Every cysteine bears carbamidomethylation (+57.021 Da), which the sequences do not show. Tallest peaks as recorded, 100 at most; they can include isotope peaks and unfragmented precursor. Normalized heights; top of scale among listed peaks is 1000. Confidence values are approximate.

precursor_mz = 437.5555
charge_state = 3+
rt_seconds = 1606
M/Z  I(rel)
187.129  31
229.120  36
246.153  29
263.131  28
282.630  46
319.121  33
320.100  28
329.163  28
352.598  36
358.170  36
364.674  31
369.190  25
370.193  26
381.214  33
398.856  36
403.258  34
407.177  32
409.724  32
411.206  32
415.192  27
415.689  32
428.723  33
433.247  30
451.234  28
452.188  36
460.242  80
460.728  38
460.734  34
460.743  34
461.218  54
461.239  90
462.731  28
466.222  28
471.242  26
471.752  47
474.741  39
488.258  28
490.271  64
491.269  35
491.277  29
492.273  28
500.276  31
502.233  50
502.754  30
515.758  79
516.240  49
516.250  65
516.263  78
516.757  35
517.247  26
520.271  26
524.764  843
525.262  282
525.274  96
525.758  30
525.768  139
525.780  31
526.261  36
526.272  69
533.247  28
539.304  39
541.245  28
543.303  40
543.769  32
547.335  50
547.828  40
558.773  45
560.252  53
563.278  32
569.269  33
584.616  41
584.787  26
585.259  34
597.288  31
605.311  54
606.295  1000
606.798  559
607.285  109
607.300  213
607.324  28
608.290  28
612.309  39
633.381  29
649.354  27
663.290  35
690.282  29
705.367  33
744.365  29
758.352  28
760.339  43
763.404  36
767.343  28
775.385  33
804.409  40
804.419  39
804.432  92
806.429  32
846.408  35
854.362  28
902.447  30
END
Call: VYETGRDMLAR, 99%
Modified residues: none
Precursor error: -0.2 ppm
Intensity explained: 57%
Bonds covered: 8 of 10
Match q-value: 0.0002
Protein's organism: Candidatus Lokiarchaeum
Residues the ladder does not order: M8-L9, A10-R11
What each peak is: 606.30 -> y10++, 524.76 -> y9++, 606.80 -> y10++ isotope, 525.26 -> y9++ isotope, 607.30 -> y10++ 2nd isotope, 525.77 -> y9++ 2nd isotope, 460.24 -> y8++, 515.76 -> y9-H2O++, 516.26 -> internal RDML, 526.27 -> y9++ 3rd isotope, 516.25 -> y9-NH3++, 490.27 -> y4, 605.31 -> y5, 560.25 -> b10-NH3++, 460.74 -> y8++ isotope, 381.21 -> y6++, 409.72 -> y7++, 597.29 -> y10-H2O++, 902.45 -> y8-NH3, 491.28 -> y4 isotope, 246.15 -> y2, 533.25 -> b9++, 451.23 -> y8-H2O++

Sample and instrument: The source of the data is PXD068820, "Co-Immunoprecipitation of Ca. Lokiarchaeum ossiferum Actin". Sample origin: Candidatus Lokiarchaeum ossiferum. Mild formaldehyde crosslinking, detergent lysis, anti-Lokiactin or IgG magnetic-bead IP; on-bead LysC/trypsin digestion, C18 StageTips; nanoLC (Aurora C18, 60 min gradient) on timsTOF HT in DDA-PASEF mode; FragPipe label-free quantification. The sample: material: formaldehyde-crosslinked cell lysate; treatment: anti-Lokiactin antibody pull-down; extract: immunoprecipitation, on-bead digest. Protease for the digest: trypsin. Instrument: timsTOF HT.